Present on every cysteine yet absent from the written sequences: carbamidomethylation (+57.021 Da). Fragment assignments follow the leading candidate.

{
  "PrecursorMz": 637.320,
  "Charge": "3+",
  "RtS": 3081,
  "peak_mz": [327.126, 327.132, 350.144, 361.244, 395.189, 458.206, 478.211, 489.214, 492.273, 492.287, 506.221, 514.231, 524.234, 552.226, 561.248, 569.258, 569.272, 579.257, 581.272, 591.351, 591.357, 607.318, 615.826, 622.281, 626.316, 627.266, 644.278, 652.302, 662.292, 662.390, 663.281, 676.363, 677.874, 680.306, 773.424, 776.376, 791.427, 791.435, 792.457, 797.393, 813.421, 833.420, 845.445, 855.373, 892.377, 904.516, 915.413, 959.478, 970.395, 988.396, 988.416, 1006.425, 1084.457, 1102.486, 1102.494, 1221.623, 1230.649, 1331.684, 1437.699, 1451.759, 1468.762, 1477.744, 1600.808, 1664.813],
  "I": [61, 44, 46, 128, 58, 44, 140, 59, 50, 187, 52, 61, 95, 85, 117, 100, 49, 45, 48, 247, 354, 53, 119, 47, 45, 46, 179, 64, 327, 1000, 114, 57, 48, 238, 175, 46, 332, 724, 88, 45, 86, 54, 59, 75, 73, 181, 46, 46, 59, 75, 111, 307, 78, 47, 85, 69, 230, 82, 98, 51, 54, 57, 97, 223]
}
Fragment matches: 327.132 -> int(PDN), 350.144 -> b2, 361.244 -> y3, 478.211 -> b3, 492.287 -> y4, 561.248 -> b4-H2O, 569.258 -> int(PDNLE), 579.257 -> b4, 591.351 -> y5, 607.318 -> y11-NH3²⁺, 615.826 -> y11²⁺, 662.292 -> b5-H2O, 662.390 -> y6, 663.281 -> b5-NH3, 680.306 -> b5, 773.424 -> y7-H2O, 791.435 -> y7, 892.377 -> b7, 904.516 -> y8, 988.416 -> b8-H2O, 1006.425 -> b8, 1102.486 -> b9-NH3, 1230.649 -> y11, 1331.684 -> y12
Call: WYQTTPDNLEAVMTLK, near certain, 99%
Monoisotopic mass: 1908.9292 Da
Backbone bonds with an ion: 11 of 15
Measured neutral mass: 1908.938 Da
Residues the ladder does not order: W1-Y2, P6-D7, T14-K16

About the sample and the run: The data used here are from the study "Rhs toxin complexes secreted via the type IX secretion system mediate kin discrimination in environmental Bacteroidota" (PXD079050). Sample from Chryseobacterium nematophagum. Experimental condition: material: culture supernatant (secreted proteins); time: overnight culture; extract: TCA precipitation. enzyme=trypsin. Acquired on timsTOF HT.